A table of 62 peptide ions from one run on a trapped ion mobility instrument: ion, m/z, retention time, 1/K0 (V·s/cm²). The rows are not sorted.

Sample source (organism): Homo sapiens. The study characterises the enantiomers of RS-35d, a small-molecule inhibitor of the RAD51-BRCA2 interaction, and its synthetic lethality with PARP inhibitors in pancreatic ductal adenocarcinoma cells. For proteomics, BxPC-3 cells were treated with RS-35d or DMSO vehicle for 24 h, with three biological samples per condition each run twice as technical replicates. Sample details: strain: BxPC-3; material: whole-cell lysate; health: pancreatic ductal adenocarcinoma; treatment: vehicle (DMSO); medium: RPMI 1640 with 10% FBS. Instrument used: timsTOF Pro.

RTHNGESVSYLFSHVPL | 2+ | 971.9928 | 38.1 min | 1.127
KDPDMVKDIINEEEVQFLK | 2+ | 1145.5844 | 44.6 min | 1.208
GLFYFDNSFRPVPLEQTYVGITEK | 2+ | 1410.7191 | 50.4 min | 1.363
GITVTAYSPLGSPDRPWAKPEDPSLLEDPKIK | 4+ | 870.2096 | 38.9 min | 1.043
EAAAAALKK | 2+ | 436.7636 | 10.2 min | 0.762
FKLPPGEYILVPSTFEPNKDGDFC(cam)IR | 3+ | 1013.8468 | 45.4 min | 1.018
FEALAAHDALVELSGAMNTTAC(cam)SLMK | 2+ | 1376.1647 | 53.2 min | 1.354
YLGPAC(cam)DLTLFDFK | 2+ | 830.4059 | 50.7 min | 1.055
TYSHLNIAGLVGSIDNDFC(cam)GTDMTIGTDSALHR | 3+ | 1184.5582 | 49.6 min | 1.075
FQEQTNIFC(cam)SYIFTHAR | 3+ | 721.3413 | 42.1 min | 0.929
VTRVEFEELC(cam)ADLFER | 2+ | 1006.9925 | 43.6 min | 1.139
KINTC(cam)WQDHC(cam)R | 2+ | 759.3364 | 13.6 min | 0.966
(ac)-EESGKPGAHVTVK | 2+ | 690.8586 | 11.7 min | 0.937
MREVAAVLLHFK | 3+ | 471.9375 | 32.7 min | 0.783
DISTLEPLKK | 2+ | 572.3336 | 22.6 min | 0.890
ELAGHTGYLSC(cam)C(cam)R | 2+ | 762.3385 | 18.8 min | 1.005
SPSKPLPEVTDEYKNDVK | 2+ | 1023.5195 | 22.5 min | 1.122
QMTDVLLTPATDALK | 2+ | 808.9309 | 42.2 min | 1.028
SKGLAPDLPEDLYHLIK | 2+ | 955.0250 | 43.1 min | 1.134
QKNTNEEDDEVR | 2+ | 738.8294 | 10.5 min | 0.955
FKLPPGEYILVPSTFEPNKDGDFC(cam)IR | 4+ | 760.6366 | 45.5 min | 0.941
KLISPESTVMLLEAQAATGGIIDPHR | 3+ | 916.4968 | 47.8 min | 1.109
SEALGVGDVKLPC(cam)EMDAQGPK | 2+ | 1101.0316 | 34.9 min | 1.176
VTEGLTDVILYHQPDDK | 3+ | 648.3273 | 35.6 min | 0.869
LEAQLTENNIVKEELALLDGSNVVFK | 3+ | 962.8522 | 55.9 min | 1.159
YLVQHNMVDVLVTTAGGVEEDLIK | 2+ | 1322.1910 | 55.6 min | 1.359
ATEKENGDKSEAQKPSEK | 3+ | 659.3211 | 8.2 min | 0.847
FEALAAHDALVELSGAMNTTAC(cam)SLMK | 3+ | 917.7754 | 53.2 min | 1.151
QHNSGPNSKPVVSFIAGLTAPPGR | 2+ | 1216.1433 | 36.8 min | 1.217
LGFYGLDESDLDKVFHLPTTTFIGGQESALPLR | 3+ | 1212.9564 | 57.6 min | 1.108
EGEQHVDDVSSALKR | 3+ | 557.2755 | 18.5 min | 0.810
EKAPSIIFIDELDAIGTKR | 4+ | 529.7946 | 44.5 min | 0.825
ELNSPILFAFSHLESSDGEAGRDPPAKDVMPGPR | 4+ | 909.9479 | 45.0 min | 1.050
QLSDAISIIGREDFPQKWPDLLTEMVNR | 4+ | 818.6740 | 55.5 min | 0.957
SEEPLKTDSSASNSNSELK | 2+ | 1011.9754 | 17.1 min | 1.115
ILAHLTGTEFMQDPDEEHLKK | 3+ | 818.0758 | 29.1 min | 0.957
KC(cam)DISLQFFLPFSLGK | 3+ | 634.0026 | 54.5 min | 0.797
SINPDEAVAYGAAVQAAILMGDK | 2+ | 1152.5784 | 53.9 min | 1.210
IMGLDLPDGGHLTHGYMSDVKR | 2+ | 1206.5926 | 34.3 min | 1.223
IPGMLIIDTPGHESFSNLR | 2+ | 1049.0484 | 41.3 min | 1.221
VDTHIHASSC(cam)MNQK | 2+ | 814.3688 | 12.0 min | 1.028
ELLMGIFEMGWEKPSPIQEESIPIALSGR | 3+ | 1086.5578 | 58.1 min | 1.064
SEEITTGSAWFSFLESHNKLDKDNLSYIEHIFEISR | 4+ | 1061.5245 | 54.2 min | 1.164
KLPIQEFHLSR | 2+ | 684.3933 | 28.0 min | 0.943
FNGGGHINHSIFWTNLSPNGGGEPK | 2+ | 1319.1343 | 32.3 min | 1.251
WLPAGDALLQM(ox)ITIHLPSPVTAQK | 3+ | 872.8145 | 55.0 min | 1.020
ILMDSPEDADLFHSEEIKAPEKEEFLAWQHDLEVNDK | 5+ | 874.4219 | 44.4 min | 1.035
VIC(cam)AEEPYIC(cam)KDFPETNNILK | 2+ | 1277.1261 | 39.0 min | 1.310
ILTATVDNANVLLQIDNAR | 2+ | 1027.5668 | 44.5 min | 1.165
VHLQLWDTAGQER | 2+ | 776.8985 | 30.6 min | 1.003
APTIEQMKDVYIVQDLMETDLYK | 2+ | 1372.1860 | 51.9 min | 1.353
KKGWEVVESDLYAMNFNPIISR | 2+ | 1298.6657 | 46.1 min | 1.287
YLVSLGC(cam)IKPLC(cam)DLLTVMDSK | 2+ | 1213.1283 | 58.1 min | 1.291
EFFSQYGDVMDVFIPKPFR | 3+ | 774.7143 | 56.3 min | 0.974
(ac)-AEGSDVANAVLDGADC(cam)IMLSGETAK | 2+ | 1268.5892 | 50.7 min | 1.292
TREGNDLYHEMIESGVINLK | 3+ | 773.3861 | 39.6 min | 0.921
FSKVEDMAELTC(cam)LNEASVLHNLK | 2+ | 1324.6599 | 41.9 min | 1.289
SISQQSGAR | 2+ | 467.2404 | 10.3 min | 0.752
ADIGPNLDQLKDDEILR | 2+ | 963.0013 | 38.6 min | 1.102
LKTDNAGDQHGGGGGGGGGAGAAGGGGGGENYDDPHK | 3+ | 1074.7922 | 12.4 min | 0.967
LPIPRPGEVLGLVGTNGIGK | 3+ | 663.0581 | 44.2 min | 0.846
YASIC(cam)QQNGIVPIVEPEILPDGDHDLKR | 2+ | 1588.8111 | 41.3 min | 1.387